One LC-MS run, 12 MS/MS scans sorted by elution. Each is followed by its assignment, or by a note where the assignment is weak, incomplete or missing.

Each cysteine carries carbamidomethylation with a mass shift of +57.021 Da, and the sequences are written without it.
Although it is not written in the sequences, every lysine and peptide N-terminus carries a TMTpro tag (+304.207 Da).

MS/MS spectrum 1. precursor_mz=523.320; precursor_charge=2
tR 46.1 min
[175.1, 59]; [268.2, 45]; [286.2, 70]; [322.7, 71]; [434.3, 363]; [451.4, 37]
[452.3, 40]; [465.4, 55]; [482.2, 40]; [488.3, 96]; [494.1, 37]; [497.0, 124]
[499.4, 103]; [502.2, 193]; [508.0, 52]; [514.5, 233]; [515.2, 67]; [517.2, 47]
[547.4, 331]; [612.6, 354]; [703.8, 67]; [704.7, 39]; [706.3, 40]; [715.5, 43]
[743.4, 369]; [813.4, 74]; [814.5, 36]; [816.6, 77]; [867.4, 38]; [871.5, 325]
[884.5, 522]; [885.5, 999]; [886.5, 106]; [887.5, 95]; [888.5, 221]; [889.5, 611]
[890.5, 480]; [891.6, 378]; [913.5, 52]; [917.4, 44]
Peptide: EPVIGAR, low
Peak annotations: 743.4 b4 | 434.3 b1 | 871.5 b6 | 514.5 precursor-H2O(2+) | 286.2 y3-NH3 | 515.2 y5 | 175.1 y1 | 715.5 a4

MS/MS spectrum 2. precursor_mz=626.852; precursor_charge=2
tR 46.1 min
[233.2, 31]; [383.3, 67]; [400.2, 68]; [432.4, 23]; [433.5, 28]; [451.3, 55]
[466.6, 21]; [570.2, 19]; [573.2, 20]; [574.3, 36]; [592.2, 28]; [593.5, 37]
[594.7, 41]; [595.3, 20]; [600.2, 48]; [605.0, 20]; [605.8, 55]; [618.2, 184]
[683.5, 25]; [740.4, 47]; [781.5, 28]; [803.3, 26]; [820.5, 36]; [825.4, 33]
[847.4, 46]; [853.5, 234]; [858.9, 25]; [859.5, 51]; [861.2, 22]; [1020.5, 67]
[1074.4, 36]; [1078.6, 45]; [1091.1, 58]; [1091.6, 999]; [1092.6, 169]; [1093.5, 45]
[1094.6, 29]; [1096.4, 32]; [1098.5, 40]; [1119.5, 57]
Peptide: not identified

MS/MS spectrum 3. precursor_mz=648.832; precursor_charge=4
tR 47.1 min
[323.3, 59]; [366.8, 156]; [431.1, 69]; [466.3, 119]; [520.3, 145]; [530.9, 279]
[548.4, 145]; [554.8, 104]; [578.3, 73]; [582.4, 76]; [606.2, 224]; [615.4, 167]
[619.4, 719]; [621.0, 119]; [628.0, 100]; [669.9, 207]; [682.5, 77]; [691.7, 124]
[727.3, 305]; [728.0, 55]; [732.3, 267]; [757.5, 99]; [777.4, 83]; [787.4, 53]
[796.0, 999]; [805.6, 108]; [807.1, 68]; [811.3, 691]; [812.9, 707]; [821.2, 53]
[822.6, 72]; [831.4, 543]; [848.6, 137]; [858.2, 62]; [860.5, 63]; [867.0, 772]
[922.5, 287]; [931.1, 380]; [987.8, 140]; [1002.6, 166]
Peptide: ENPSSCTLSSSSKVTEDR, medium
Peak annotations: 619.4 y5 | 931.1 y14(2+) | 732.3 b4 | 366.8 b4(2+) | 520.3 y4 | 548.4 b2 | 987.8 b13(2+) | 621.0 y14(3+) | 682.5 y16(3+) | 323.3 b3(2+) | 728.0 b11(2+)

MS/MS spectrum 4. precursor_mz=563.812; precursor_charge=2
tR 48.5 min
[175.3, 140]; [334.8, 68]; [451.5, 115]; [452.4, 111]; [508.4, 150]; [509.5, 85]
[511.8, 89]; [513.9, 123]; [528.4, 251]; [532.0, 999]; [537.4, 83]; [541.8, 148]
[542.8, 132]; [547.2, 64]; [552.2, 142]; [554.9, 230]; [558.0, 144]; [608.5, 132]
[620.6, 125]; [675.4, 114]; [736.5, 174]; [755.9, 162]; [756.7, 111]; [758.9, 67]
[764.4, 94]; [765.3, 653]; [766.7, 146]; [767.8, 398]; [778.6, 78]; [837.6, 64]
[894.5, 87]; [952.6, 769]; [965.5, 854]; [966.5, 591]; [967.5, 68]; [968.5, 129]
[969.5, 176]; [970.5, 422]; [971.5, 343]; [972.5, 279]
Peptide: FGVQTDR, medium; else FGVQSER, very low
Another sequence also explains some of the peaks.
Peak annotations (top candidate): 952.6 b6 | 554.9 precursor-H2O(2+) | 736.5 b4 | 175.3 y1 | 608.5 b3 | 675.4 y6 | 837.6 b5

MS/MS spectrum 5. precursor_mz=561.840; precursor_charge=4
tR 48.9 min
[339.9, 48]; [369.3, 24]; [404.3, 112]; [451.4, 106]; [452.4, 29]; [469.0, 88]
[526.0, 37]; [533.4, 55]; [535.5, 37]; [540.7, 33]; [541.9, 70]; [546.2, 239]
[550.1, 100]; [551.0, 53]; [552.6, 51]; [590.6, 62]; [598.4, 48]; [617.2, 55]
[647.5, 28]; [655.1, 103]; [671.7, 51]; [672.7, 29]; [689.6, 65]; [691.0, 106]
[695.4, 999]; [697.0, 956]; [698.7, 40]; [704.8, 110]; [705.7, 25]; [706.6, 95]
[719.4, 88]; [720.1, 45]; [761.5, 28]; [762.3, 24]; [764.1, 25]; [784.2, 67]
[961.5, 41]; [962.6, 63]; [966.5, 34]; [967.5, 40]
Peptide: KLTVEEEEAKR, fairly high
Share of listed intensity explained: 16%
Order not fixed by the main ion series: L2-T3, V4-E5, A9-K10
Peak annotations: 404.3 y4(2+) | 691.0 b10(3+) | 655.1 b6(2+) | 719.4 b7(2+) | 469.0 y5(2+) | 784.2 b8(2+) | 533.4 y6(2+) | 647.5 y8(2+) | 369.3 b1(2+)

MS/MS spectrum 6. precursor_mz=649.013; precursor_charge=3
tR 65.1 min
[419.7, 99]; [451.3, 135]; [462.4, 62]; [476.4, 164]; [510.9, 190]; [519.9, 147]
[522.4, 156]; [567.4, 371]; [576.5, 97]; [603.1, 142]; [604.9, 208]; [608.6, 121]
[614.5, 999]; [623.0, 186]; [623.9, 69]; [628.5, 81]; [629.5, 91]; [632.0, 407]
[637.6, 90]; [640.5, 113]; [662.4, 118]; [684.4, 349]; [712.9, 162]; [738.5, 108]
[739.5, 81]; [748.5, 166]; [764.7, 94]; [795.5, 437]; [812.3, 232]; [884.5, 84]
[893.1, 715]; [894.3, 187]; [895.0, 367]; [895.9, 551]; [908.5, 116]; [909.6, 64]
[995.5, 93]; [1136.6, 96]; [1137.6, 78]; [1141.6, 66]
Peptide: not identified

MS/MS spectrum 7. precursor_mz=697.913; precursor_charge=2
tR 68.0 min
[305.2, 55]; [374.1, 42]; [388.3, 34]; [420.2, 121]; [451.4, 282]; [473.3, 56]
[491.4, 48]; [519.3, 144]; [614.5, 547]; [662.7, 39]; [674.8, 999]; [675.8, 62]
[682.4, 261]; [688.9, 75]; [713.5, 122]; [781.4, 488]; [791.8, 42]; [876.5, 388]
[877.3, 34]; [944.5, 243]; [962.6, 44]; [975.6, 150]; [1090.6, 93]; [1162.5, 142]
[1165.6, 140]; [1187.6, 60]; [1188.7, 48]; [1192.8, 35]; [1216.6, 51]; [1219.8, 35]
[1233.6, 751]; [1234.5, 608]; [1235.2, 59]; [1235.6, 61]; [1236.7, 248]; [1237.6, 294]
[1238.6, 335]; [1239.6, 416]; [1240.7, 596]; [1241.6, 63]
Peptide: none found

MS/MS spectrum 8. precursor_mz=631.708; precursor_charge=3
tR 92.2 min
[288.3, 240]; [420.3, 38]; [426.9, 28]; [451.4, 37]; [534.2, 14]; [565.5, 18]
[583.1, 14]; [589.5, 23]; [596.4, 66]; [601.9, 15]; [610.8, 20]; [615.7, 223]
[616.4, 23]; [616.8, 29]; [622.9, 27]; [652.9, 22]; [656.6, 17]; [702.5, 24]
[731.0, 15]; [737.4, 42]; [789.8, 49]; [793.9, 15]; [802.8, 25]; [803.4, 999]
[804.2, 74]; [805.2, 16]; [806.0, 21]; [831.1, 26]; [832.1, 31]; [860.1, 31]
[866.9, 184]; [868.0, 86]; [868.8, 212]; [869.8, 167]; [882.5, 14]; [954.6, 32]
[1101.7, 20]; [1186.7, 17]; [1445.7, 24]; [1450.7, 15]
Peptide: DKPLELWDIR, fairly high
Share of listed intensity explained: 49%
Order not fixed by the main ion series: P3-E5, W7-D8
Peak annotations: 803.4 b8(2+) | 288.3 y2 | 596.4 b5(2+) | 420.3 b1 | 860.1 b9(2+) | 426.9 b2(2+) | 702.5 y5 | 589.5 y4 | 652.9 b6(2+)

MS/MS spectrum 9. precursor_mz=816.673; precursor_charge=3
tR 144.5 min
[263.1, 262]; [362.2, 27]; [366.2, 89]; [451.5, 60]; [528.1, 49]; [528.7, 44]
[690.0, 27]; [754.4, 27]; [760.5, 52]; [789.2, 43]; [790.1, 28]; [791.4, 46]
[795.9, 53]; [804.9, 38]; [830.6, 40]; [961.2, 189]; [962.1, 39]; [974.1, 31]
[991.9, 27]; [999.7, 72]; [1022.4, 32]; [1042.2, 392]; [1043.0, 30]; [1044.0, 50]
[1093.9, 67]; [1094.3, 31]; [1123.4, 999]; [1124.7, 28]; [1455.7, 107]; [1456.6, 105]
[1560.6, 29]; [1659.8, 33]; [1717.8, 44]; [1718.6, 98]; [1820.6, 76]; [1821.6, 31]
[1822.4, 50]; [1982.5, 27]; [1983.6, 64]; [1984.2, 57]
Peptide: unknown

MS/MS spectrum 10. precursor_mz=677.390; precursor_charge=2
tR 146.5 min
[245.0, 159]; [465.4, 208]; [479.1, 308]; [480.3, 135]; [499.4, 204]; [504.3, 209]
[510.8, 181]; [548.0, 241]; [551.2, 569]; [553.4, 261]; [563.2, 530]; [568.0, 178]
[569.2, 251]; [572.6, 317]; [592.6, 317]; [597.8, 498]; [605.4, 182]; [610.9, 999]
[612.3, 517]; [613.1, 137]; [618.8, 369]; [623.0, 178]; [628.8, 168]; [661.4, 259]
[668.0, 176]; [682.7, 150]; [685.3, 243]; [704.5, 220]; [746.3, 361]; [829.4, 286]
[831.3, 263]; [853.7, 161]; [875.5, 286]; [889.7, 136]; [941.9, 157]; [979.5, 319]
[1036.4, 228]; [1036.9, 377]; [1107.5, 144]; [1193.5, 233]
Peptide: none found

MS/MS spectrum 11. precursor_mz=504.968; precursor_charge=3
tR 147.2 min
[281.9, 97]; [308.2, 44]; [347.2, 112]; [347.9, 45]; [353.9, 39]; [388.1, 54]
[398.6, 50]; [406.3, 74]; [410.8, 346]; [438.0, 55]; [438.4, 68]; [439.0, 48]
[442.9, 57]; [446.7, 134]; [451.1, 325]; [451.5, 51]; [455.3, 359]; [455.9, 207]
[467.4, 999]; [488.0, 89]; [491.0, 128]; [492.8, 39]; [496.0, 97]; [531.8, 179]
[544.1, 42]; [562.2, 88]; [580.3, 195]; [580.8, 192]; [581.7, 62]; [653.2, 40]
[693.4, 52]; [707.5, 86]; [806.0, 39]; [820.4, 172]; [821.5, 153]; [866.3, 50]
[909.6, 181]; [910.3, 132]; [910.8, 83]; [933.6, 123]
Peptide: TVWELEK, low; else LWSELEK, very low; else ETERIEK, very low
Another sequence also explains some of the peaks.
Peak annotations (top candidate): 467.4 b5(2+) | 410.8 b4(2+) | 580.3 y2 | 531.8 b6(2+) | 820.4 b4 | 933.6 b5 | 347.2 y3(2+) | 496.0 y5-H2O(2+) | 406.3 b1 | 693.4 y3

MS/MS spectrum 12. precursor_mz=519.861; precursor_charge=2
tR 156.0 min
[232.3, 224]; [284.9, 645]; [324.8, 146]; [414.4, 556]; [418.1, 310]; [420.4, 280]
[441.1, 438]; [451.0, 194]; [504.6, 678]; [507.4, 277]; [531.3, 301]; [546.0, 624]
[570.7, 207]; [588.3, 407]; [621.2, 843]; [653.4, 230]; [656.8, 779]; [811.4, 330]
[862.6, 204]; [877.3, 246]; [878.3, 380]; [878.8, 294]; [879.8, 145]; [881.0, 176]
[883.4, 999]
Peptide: no peptide assigned

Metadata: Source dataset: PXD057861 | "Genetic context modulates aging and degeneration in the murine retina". Sample species: Mus musculus. Proteomics part of a multi-omics study of retinal aging across nine genetically diverse mouse strains (C57BL/6J, 129S1/SvImJ, NZO/HlLtJ, WSB/EiJ, CAST/EiJ, PWK/PhJ, NOD/ShiLtJ, A/J, BALB/cJ) at 4, 12 and 18+ months in both sexes. Retinal samples were randomized into TMTpro 16-plex multiplexes with a pooled carrier channel, so each run mixes strains and ages. Experimental condition: material: retina; mixed conditions: nine mouse strains at 4, 12 and 18 months, both sexes, plus pooled carrier channel. Digest: trypsin. Note that the data were acquired on Orbitrap Eclipse with CID fragmentation. MS2 resolution: low (0.5 m/z tolerance).